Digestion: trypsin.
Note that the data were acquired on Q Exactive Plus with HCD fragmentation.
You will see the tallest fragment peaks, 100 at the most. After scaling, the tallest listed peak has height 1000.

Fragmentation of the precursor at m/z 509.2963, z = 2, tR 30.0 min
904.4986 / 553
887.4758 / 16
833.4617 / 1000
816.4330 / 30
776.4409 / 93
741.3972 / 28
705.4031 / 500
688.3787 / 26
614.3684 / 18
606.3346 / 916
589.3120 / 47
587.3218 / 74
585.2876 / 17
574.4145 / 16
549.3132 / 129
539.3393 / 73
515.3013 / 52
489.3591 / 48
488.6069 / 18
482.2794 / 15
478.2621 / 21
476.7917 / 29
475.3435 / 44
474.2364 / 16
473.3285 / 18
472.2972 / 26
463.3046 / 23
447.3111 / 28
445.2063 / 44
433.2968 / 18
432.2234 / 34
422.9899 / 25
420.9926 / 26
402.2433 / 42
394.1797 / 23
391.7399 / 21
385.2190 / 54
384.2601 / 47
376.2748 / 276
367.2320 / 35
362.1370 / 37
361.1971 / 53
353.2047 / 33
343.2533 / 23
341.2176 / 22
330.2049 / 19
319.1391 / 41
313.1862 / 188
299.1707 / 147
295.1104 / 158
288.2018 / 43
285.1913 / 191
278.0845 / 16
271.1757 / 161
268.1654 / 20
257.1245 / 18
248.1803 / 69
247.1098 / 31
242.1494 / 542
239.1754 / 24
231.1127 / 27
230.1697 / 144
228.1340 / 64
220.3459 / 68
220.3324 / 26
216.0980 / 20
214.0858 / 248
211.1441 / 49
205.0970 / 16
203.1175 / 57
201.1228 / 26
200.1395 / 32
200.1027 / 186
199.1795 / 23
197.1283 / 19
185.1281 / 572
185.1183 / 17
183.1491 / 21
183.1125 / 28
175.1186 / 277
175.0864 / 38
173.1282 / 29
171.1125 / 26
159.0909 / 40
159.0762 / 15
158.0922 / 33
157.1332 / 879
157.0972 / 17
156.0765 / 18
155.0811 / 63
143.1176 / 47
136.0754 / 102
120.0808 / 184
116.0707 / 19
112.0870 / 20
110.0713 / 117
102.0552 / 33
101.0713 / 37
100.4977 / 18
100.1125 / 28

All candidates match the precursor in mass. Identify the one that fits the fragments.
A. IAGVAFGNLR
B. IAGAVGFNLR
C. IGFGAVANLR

Answer: B

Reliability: firm, 99%
Ions assigned: 112.0870 = imm. R-NH3; 120.0808 = imm. F; 143.1176 = internal AV-CO; 157.0972 = internal VG; 157.1332 = a2; 158.0922 = y1-NH3; 171.1125 = internal AV; 175.1186 = y1; 185.1281 = b2; 200.1027 = internal AGA; 200.1395 = internal NL-CO; 205.0970 = internal GF; 228.1340 = internal NL; 242.1494 = b3; 271.1757 = y2-NH3; 285.1913 = a4; 288.2018 = y2; 299.1707 = internal AGAV; 313.1862 = b4; 319.1391 = internal GFN; 353.2047 = y6(2+); 385.2190 = y3-NH3; 402.2433 = y3; 432.2234 = internal GFNL; 549.3132 = y4; 589.3120 = y5-NH3; 606.3346 = y5; 688.3787 = y6-NH3; 705.4031 = y6; 776.4409 = y7; 816.4330 = y8-NH3; 833.4617 = y8; 887.4758 = y9-NH3; 904.4986 = y9